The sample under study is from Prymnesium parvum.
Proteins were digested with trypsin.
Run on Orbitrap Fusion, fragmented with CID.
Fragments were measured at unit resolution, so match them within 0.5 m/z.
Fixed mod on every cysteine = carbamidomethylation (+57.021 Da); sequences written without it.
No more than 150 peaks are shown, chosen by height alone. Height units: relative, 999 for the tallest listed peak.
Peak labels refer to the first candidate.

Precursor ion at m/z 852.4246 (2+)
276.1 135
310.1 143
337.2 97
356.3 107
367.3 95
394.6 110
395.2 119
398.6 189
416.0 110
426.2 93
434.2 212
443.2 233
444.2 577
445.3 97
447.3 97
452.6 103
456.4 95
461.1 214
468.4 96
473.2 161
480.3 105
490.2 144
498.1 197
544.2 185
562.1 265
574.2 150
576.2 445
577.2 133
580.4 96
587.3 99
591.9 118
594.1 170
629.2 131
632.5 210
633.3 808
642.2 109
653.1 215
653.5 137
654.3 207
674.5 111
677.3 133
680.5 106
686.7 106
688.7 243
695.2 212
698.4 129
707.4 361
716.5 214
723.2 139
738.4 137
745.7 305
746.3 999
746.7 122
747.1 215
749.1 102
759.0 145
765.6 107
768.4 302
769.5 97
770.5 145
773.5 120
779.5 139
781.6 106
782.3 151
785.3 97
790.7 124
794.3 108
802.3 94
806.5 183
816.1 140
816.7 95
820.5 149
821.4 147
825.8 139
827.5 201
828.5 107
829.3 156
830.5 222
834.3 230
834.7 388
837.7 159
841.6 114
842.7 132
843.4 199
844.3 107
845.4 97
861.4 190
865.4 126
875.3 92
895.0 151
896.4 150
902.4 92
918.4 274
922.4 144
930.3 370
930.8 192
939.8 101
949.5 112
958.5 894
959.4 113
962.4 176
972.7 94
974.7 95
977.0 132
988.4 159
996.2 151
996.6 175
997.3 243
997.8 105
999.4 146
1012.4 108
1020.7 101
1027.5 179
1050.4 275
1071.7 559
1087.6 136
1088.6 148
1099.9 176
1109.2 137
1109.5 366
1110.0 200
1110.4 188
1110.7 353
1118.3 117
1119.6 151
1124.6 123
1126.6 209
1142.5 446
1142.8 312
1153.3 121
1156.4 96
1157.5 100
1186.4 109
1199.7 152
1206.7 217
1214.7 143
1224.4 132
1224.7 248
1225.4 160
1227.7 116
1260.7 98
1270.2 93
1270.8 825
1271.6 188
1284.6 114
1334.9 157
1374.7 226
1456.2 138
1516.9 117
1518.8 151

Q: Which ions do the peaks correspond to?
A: 434.2 (y5), 562.1 (y7 +GA), 633.3 (y8 +A), 746.3 (y9 +I), 1119.6 (y12 +MEI), 716.5 (b6), 958.5 (b8 +EI), 1071.7 (b9 +I), 1142.5 (b10 +A), 1199.7 (b11 +G), 1270.8 (b12 +A), 698.4 (b6-H2O), 827.5 (b7-H2O), 1124.6 (b10-H2O), 444.2 (a4), 843.4 (parent-H2O++), 959.4 (b8 isotope)

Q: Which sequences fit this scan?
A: ITQELMEIIAGADATGA
Estimated confidence: 99%

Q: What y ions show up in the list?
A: y5, y7, y8, y9 and y12.

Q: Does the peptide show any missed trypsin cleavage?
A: No.